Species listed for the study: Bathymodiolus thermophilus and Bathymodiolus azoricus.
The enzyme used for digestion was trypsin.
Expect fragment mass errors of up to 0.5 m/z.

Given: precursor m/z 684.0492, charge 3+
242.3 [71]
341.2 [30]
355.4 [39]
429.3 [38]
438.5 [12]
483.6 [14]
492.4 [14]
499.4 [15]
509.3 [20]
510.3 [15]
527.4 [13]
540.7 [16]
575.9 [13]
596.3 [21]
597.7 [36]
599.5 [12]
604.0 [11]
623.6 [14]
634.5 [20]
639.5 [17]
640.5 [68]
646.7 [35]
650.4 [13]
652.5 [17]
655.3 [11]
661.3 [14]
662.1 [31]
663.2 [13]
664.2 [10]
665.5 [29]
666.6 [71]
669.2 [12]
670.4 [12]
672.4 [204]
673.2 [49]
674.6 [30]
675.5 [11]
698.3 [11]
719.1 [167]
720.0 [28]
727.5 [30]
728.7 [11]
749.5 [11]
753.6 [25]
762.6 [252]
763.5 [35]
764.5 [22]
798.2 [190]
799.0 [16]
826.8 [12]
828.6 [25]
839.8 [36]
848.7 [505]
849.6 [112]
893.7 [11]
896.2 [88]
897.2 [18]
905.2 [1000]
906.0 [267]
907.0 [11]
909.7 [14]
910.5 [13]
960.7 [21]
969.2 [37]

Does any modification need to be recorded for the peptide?
No modification to report.

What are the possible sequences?
IQLTASGGPFLHTPIEQLK [99%]

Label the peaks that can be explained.
| m/z | ion |
|---|---|
| 727.5 | y6 |
| 828.6 | y7 +T |
| 662.1 | y11++ |
| 719.1 | y13++ +GG |
| 762.6 | y14++ +S |
| 798.2 | y15++ +A |
| 848.7 | y16++ +T |
| 905.2 | y17++ +L |
| 969.2 | y18++ +Q |
| 355.4 | b3 +IQL |
| 509.3 | b5-H2O |
| 596.3 | b6-H2O |
| 896.2 | b17++ or y17-H2O++ |

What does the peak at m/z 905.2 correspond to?
Identity of m/z 905.2: y17++ - the last 17 residues (LTASGGPFLHTPIEQLK), charge 2+.

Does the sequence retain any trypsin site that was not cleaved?
The peptide contains none.